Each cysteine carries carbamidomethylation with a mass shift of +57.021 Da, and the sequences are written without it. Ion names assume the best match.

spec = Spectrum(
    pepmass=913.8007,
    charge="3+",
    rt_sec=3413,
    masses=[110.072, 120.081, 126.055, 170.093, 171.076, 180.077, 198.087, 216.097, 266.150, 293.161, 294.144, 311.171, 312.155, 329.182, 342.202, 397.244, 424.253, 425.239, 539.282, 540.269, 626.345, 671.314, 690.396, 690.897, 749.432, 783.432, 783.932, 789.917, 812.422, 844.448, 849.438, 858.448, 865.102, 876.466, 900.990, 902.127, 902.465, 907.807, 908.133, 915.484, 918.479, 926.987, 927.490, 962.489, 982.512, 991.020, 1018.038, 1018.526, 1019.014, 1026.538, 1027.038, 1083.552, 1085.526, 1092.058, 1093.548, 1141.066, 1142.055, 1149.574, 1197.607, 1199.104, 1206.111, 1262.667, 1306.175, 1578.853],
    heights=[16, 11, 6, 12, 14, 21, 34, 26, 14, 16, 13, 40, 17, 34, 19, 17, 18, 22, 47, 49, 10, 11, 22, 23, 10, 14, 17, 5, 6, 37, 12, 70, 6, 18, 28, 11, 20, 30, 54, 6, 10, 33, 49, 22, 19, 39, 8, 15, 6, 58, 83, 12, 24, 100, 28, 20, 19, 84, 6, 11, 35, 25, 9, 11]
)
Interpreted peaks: 749.432 -> y6, 690.396 -> y11^2+, 783.432 -> y13^2+ +GE, 876.466 -> y14^2+ +W, 926.987 -> y15^2+ +T, 991.020 -> y16^2+ +Q, 1026.538 -> y17^2+ +A, 1092.058 -> y18^2+ +M, 1149.574 -> y19^2+ +D, 1206.111 -> y20^2+ +L, 1262.667 -> y21^2+ +L, 1306.175 -> y22^2+ +S, 216.097 -> b2 +QS, 329.182 -> b3 +L, 918.479 -> y15-NH3^2+, 982.512 -> y16-NH3^2+, 1083.552 -> y18-NH3^2+, 1141.066 -> y19-NH3^2+, 1197.607 -> y20-NH3^2+, 198.087 -> b2-H2O, 311.171 -> b3-H2O, 312.155 -> b3-NH3, 424.253 -> b4-H2O, 425.239 -> b4-NH3, 539.282 -> b5-H2O, 540.269 -> b5-NH3, 671.314 -> b6-NH3, 907.807 -> parent-H2O^3+, 908.133 -> parent-NH3^3+, 342.202 -> int(LLD), 120.081 -> immonium F, 690.897 -> y11^2+ M+1, 783.932 -> y13^2+ M+1, 927.490 -> y15^2+ M+1, 1027.038 -> y17^2+ M+1
Candidates:
#1 QSLLDMAQTWGEFRVVERTITMK, 0.99
Modifications: none | Calculated monoisotopic mass: 2738.3884 Da | Mass error: -3.0 ppm | Share of listed intensity explained: 69% | Bond coverage: 12 of 22 | Taxon: Homo sapiens | Precursor neutral mass: 2738.380 Da | Order not fixed by the main ion series: G11-E12, F13-E17, R18-K23

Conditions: The sample material stems from Homo sapiens. Proteins were cut into peptides with trypsin. Which fragmentation method? HCD.